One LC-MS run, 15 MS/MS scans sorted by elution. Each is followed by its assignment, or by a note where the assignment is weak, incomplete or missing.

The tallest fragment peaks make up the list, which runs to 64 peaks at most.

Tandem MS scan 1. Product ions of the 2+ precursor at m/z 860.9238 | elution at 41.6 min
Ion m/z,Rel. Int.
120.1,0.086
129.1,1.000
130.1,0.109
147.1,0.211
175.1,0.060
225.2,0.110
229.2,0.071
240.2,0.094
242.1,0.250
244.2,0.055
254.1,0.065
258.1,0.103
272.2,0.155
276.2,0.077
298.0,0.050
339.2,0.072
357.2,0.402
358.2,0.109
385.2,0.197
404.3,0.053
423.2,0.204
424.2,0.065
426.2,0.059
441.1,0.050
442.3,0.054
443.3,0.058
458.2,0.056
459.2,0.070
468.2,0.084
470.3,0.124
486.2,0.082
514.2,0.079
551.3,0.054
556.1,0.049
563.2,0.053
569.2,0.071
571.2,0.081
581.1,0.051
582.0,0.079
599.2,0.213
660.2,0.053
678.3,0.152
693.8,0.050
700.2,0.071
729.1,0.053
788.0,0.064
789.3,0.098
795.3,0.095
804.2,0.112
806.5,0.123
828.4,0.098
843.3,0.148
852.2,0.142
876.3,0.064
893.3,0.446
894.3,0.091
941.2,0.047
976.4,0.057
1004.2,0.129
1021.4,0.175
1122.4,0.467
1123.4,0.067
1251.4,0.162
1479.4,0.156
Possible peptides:
- LKDLETQSQD(-18.01)GTFEK | 0.75
- LKDLETQSQDGT(-18.01)FEK | 0.10
The fragments leave the site open.
Peak labels, taking the likeliest candidate:
120.1	imm. F
129.1	y1-H2O
147.1	y1
225.2	b2-NH3
242.1	b2
258.1	y2-H2O
276.2	y2
339.2	b3-H2O
357.2	b3
358.2	b3 13C
423.2	y3
424.2	y3 13C
442.3	a4
470.3	b4
563.2	y5-H2O
571.2	a5
599.2	b5
660.2	y6-H2O
678.3	y6
700.2	b6
789.3	y7-NH3
795.3	y14-H2O++
804.2	y14++
806.5	y7
828.4	b7
852.2	precursor-H2O++
876.3	y8-NH3
893.3	y8
894.3	y8 13C
1021.4	y9
1122.4	y10
1251.4	y11
1479.4	y13

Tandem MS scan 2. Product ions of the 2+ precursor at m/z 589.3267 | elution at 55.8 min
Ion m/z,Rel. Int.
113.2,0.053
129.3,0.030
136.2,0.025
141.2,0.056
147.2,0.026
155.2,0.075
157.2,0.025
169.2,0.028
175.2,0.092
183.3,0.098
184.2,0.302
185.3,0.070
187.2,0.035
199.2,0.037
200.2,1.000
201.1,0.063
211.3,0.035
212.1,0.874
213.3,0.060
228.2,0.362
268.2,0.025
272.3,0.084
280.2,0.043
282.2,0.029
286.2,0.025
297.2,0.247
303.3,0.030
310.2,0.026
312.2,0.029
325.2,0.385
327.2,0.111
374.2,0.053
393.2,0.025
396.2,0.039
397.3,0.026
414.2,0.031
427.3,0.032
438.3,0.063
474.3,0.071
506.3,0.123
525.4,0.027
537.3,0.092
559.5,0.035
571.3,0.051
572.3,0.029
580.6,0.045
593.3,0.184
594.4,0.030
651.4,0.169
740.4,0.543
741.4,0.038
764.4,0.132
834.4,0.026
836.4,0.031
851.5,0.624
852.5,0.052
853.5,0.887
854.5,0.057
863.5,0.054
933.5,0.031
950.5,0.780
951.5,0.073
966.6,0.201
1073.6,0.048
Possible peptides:
- (+26.02)-NAIIFSPHPR | 0.85
Monoisotopic mass: 1176.6404 Da
Peak labels:
113.2	a1
141.2	b1
157.2	y1-H2O
175.2	y1
184.2	a2
212.1	b2
272.3	y2
297.2	a3
325.2	b3
427.3	y7++
438.3	b4
506.3	y4
593.3	y5
594.4	y5 13C
740.4	y6
741.4	y6 13C
836.4	y7-NH3
853.5	y7
854.5	y7 13C
966.6	y8

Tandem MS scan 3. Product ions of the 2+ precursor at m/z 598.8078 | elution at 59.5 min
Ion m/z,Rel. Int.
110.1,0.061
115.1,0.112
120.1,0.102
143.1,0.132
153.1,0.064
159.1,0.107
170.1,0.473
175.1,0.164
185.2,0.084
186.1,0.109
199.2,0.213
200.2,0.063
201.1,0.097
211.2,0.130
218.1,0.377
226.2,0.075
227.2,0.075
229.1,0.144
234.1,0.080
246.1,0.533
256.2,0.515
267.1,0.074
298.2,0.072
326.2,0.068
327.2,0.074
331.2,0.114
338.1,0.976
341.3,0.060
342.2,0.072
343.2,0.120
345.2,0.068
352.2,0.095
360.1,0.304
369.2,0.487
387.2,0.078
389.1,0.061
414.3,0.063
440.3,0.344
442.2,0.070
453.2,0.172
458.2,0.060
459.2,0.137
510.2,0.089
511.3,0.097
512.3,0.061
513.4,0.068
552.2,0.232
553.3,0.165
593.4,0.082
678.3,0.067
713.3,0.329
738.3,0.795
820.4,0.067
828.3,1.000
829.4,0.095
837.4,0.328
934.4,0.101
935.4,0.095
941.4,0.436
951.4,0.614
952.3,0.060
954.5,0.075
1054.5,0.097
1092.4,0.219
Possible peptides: none found

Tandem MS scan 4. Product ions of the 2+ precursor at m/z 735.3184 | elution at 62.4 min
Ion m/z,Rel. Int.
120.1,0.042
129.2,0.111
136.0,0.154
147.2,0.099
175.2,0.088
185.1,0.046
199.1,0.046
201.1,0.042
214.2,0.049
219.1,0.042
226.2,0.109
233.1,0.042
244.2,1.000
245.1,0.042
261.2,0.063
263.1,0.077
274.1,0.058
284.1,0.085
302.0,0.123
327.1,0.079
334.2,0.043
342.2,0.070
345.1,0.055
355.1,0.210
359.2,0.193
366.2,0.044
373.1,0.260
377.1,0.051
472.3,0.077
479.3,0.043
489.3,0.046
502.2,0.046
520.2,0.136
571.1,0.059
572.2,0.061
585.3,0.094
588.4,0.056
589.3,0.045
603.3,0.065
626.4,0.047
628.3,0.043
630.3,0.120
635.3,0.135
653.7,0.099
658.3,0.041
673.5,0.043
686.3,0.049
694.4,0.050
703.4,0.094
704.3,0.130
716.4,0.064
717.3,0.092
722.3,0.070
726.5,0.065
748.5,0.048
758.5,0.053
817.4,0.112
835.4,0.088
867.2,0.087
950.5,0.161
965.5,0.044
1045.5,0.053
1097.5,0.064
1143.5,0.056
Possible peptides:
- C(+39.99)GTAM(+15.99)DSYLIDPK | 0.75
Peak labels:
129.2	y1-H2O
136.0	imm. Y
147.2	y1
201.1	b2
226.2	y2-H2O
244.2	y2
274.1	a3
284.1	b3-H2O
302.0	b3
342.2	y3-NH3
345.1	a4
355.1	b4-H2O
359.2	y3
373.1	b4
472.3	y4
502.2	b5-H2O
520.2	b5
585.3	y5
635.3	b6
704.3	b7-H2O
722.3	b7
726.5	precursor-H2O++
748.5	y6
817.4	y7-H2O
835.4	y7
867.2	b8-H2O
950.5	y8
1097.5	y9

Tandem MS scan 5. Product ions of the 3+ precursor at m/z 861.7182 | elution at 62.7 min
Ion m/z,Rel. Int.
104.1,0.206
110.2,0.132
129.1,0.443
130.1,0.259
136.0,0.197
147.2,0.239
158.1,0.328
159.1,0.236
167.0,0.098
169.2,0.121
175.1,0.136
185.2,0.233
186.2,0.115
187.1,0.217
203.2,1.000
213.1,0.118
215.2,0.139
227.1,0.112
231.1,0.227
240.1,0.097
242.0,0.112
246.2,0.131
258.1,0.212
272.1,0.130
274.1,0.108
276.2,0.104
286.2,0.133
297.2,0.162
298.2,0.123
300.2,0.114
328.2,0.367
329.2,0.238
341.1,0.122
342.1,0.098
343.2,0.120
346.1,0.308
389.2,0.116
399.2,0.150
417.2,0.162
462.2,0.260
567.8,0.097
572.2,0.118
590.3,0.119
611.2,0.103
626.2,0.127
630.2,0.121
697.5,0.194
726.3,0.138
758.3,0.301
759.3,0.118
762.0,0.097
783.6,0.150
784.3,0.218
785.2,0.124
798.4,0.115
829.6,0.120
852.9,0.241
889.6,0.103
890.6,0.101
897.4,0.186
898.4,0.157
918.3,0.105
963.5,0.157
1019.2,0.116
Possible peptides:
- MVDALQFH(+57.02)EEHGDVC(+57.02)PAQWEK | 0.35
- MVDALQFHEEH(+57.02)GDVC(+57.02)PAQWEK | 0.30
The fragments leave the site open.
Peak labels, taking the likeliest candidate:
104.1	imm. M
110.2	imm. H
129.1	y1-H2O
147.2	y1
159.1	imm. W
203.2	a2
213.1	b2-H2O
231.1	b2
258.1	y2-H2O
276.2	y2
328.2	b3-H2O
346.1	b3
389.2	a4
399.2	b4-H2O
417.2	b4
462.2	y3
572.2	y4-H2O
590.3	y4
726.3	b12++
758.3	y6
759.3	y6 13C
918.3	y7
963.5	y15++

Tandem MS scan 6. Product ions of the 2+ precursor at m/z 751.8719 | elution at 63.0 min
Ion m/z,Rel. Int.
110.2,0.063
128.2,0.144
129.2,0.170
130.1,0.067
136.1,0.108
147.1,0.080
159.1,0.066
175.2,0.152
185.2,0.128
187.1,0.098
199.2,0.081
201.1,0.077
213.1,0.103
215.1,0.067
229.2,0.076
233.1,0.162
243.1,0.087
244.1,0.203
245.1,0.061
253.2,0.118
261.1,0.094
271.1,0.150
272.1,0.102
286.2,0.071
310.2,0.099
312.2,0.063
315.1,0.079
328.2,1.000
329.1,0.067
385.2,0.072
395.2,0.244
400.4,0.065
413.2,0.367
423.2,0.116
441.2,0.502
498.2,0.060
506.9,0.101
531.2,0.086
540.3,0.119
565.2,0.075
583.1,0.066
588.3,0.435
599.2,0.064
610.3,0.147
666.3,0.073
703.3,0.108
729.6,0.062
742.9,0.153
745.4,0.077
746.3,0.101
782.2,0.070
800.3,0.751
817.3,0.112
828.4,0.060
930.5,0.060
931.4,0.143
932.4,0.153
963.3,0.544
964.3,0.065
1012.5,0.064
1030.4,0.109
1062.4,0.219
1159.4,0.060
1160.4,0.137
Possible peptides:
- (+42.01)-LDGLVYPDGPSEAK | 0.80
Peak labels:
129.2	y1-H2O
136.1	imm. Y
147.1	y1
201.1	y2-NH3
243.1	a2
253.2	b2-H2O
271.1	b2
310.2	b3-H2O
328.2	b3
413.2	a4
423.2	b4-H2O
441.2	b4
531.2	y5
540.3	b5
588.3	y6
703.3	y7 or b6
742.9	precursor-H2O++
800.3	y8
963.3	y9
964.3	y9 13C
1062.4	y10

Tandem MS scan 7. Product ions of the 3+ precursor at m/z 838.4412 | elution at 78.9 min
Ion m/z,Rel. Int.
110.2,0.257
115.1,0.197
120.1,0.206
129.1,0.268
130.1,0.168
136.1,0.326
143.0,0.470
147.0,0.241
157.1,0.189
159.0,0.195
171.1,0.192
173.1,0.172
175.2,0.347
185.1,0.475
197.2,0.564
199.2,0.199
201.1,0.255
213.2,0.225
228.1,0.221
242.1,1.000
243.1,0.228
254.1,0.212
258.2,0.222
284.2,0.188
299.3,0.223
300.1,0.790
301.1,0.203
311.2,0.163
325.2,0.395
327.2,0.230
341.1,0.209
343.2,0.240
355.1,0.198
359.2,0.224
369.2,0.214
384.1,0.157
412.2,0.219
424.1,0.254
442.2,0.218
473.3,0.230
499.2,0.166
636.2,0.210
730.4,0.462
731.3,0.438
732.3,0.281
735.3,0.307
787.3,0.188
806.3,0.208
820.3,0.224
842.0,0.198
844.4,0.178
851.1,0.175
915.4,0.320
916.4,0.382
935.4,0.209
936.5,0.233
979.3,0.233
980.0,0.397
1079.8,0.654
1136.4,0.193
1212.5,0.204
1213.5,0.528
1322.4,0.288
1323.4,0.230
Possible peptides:
- AAVLSLSAVQLHGSEDQ(+0.98)AYVNALR | 0.80
- AAVLSLSAVQ(+0.98)LHGSEDQAYVNALR | 0.10
- AAVLSLSAVQLHGSEDQAYVNALR with an M+1 precursor | 0.05
Peak labels, taking the likeliest candidate:
110.2	imm. H
115.1	a2
136.1	imm. Y
143.0	b2
157.1	y1-H2O
175.2	y1
242.1	b3
327.2	a4
341.1	y3-H2O
355.1	b4
359.2	y3
424.1	b5-H2O
442.2	b5
473.3	y4
735.3	y6
787.3	y14++
806.3	y7
935.4	y8
936.5	y17++
980.0	y18++
1079.8	y20++
1136.4	y21++

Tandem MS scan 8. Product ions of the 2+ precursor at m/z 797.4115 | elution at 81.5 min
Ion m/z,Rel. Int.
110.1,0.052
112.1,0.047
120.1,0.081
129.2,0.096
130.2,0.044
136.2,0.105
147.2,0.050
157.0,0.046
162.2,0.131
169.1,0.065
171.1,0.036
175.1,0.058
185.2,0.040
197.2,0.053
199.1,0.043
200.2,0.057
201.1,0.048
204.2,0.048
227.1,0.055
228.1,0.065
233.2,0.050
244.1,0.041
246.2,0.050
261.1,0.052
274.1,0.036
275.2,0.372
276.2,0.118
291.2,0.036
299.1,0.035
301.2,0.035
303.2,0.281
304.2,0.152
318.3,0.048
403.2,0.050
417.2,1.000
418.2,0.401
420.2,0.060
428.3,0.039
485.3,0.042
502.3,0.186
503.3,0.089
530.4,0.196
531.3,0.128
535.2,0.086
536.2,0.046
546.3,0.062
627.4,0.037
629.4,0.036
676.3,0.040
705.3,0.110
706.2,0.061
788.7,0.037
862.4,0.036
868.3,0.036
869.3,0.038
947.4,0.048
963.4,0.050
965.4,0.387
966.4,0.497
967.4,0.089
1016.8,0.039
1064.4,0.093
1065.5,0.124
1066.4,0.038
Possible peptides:
- (+26.02)-LYNIVPYGIDESGK | 0.90
Monoisotopic mass: 1592.8086 Da
Peak labels:
112.1	a1
136.2	imm. Y
147.2	y1
274.1	y3-NH3
275.2	a2
291.2	y3
303.2	b2
403.2	y4-NH3
417.2	b3
420.2	y4
502.3	a4
530.4	b4
535.2	y5
629.4	b5
705.3	y7
706.2	y7 13C
868.3	y8
947.4	y9-H2O
965.4	y9
1064.4	y10

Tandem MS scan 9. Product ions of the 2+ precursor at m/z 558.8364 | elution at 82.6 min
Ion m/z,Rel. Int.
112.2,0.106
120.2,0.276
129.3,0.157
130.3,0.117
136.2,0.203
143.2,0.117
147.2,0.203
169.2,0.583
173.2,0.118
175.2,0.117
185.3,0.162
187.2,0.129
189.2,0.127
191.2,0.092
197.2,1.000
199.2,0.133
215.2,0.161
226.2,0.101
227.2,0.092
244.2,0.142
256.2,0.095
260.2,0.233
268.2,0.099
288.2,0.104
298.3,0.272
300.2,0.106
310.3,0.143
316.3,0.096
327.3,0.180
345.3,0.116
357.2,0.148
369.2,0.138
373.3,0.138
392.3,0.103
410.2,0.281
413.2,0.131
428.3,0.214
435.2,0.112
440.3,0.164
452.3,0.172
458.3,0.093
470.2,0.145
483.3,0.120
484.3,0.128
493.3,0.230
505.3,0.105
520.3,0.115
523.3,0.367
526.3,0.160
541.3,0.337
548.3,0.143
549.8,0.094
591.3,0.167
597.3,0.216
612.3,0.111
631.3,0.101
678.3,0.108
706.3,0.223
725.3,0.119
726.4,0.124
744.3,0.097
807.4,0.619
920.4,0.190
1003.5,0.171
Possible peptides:
- (+26.02)-LGLTDAFLIK | 0.85
Monoisotopic mass: 1115.6590 Da
Peak labels:
112.2	a1
120.2	imm. F
147.2	y1
169.2	a2
197.2	b2
260.2	y2
310.3	b3
373.3	y3
520.3	y4
526.3	b5
549.8	precursor-H2O++
591.3	y5
597.3	b6
706.3	y6
726.4	b7-H2O
744.3	b7
807.4	y7
920.4	y8

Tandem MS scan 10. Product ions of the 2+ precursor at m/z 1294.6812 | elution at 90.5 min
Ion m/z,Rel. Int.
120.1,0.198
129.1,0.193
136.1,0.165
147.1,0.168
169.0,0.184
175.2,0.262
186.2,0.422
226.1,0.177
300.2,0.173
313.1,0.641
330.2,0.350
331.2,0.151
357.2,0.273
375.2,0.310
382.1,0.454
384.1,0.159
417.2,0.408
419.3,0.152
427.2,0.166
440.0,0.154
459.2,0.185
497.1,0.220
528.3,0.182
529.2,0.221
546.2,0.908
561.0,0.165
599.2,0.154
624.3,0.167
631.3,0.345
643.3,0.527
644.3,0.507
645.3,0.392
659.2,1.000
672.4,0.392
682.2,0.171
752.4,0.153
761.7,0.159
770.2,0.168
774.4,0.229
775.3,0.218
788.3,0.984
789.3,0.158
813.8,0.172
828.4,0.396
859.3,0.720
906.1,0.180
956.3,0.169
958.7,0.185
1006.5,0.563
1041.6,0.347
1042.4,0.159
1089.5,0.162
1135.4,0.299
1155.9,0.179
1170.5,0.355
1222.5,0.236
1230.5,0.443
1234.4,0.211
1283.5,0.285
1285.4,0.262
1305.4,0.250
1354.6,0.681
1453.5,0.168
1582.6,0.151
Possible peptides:
- SGK(+57.02)SELEAFEVALENVRPTVEVK | 0.60
- (+57.02)-SGKSELEAFEVALENVRPTVEVK | 0.10
The fragments leave the site open.
Peak labels, taking the likeliest candidate:
120.1	imm. F
129.1	y1-H2O
147.1	y1
313.1	b3-NH3
330.2	b3
357.2	y3-H2O
375.2	y3
417.2	b4
529.2	b5-NH3
546.2	b5
659.2	b6
672.4	y6
770.2	b7-H2O
774.4	b14++
788.3	b7
789.3	b7 13C
828.4	y7
859.3	b8
1006.5	b9
1041.6	y9
1042.4	y9 13C
1135.4	b10
1170.5	y10
1222.5	y21++
1234.4	b11
1283.5	y11
1285.4	precursor-H2O++
1305.4	b12
1354.6	y12

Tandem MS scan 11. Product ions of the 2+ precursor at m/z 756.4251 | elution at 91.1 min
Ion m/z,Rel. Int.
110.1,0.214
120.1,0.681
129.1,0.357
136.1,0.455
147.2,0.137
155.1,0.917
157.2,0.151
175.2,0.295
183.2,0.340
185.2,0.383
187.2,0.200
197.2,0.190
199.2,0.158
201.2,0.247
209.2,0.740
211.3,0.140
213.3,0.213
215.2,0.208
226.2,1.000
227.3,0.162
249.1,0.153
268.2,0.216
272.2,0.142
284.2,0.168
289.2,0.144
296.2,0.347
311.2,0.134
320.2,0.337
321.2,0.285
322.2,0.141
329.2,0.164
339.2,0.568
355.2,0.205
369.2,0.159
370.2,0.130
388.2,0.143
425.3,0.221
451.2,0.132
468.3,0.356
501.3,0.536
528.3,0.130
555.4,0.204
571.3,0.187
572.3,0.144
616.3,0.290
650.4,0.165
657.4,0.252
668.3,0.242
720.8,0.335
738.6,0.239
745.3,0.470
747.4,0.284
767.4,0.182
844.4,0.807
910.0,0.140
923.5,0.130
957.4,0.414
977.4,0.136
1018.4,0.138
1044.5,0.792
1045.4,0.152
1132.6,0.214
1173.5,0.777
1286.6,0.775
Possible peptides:
- (+26.02)-AKLESLVEDLVNR | 0.90
Monoisotopic mass: 1510.8355 Da
Peak labels:
175.2	y1
226.2	b2
272.2	y2-NH3
289.2	y2
311.2	a3
339.2	b3
388.2	y3
451.2	b4-NH3
468.3	b4
501.3	y4
555.4	b5
616.3	y5
650.4	b6-H2O
668.3	b6
745.3	y6
747.4	precursor-H2O++
767.4	b7
844.4	y7
957.4	y8
1044.5	y9
1045.4	y9 13C
1173.5	y10
1286.6	y11

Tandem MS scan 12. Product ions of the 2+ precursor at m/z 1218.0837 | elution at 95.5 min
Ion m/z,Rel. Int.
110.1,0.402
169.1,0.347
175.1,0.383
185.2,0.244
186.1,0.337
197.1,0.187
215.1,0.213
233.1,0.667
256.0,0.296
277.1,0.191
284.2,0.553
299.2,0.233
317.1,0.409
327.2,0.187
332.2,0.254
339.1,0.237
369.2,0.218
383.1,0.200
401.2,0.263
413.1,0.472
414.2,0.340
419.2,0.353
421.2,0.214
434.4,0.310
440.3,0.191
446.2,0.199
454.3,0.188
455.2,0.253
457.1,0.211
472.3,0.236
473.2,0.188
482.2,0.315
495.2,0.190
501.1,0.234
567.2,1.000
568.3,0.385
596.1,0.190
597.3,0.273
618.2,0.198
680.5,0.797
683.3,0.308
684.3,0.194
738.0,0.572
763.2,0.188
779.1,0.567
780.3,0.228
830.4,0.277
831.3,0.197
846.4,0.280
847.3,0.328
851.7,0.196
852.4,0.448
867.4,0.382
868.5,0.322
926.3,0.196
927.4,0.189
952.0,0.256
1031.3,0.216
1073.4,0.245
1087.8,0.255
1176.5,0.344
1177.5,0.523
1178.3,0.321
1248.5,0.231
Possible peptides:
- ANMLAM(+15.99)DIQGTSIEIFSTYNAK with an M+1 precursor | 0.85
Monoisotopic mass: 2433.1556 Da
Organism: Salmonella phage
Peak labels:
169.1	b2-NH3
186.1	b2
299.2	b3-H2O
317.1	b3
332.2	y3
413.1	b4-NH3
495.2	y4
501.1	b5
596.1	y5
683.3	y6
763.2	b7
830.4	y7

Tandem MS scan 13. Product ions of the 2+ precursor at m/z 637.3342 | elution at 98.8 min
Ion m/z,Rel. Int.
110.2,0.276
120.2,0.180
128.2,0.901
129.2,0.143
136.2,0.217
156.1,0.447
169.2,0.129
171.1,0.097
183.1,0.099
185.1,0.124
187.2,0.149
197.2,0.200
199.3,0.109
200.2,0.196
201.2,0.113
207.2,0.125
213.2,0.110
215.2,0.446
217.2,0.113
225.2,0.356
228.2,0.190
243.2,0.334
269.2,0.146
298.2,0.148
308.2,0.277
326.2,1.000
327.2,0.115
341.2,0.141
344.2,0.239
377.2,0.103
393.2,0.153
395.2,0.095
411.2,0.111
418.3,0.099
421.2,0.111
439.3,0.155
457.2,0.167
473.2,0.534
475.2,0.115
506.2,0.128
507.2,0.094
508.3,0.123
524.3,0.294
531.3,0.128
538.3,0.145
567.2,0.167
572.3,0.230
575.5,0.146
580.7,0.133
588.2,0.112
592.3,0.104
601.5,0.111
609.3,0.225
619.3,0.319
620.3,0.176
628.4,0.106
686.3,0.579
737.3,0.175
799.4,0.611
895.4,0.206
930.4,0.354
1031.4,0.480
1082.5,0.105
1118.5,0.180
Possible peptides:
- (+42.01)-LSTMLNVFGLH | 0.75
Peak labels:
110.2	imm. H
120.2	imm. F
128.2	a1
156.1	y1 or b1
215.2	a2
225.2	b2-H2O
243.2	b2
269.2	y2
308.2	y3-H2O
326.2	y3
344.2	b3
457.2	b4-H2O
473.2	y4
475.2	b4
572.3	y5
588.2	b5
628.4	precursor-H2O++
686.3	y6
799.4	y7
930.4	y8
1031.4	y9
1118.5	y10 or b10

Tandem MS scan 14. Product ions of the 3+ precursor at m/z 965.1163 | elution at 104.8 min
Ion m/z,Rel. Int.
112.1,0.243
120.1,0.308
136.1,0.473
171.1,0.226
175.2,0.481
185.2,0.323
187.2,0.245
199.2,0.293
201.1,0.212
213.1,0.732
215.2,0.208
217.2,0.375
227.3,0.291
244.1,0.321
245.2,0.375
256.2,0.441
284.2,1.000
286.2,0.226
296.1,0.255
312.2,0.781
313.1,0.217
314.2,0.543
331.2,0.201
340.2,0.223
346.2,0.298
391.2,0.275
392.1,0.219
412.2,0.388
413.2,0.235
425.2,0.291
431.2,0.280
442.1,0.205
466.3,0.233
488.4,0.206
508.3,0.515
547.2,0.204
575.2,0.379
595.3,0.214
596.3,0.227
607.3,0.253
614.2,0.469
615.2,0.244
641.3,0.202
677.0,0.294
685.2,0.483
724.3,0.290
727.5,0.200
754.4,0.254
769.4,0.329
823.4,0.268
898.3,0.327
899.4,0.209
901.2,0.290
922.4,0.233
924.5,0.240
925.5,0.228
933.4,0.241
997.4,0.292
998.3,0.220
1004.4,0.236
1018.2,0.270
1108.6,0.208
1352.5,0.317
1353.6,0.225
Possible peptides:
- (+26.02)-AWQSDAPTPESPFTPFADVVEEYQR | 0.90
Monoisotopic mass: 2892.3243 Da
Peak labels:
120.1	imm. F
136.1	imm. Y
175.2	y1
256.2	a2
284.2	b2
286.2	y2-NH3
412.2	b3
466.3	y3
595.3	y4
596.3	b5-H2O
614.2	b5
615.2	b5 13C
677.0	y11++
685.2	b6
724.3	y5
727.5	y12++
754.4	a7
823.4	y6
922.4	y7
1108.6	y9
1352.5	y11
1353.6	y11 13C

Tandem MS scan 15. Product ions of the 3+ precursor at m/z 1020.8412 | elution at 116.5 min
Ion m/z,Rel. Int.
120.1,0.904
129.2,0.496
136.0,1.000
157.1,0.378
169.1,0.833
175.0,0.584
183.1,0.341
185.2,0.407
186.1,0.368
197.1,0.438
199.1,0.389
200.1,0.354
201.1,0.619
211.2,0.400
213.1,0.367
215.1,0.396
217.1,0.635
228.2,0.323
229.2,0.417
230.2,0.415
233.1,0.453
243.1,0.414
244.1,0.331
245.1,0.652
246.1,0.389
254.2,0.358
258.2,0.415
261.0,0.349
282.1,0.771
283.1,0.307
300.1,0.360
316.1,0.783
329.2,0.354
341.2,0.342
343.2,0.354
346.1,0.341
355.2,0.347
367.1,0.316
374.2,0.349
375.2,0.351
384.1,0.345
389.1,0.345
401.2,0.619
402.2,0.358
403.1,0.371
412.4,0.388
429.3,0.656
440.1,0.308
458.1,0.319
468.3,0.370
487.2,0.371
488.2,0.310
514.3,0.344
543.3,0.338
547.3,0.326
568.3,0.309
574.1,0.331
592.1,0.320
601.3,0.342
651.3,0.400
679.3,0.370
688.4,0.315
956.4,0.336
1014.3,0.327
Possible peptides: unassigned

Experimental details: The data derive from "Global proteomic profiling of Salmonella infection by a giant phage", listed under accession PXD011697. The sample under study is from Salmonella phage SPN3US. Sample conditions: material: cells; medium: M9CA medium with glucose. The peptides result from digestion with trypsin. Spectra from Orbitrap Fusion Lumos. MS2 resolution: low (0.5 m/z tolerance).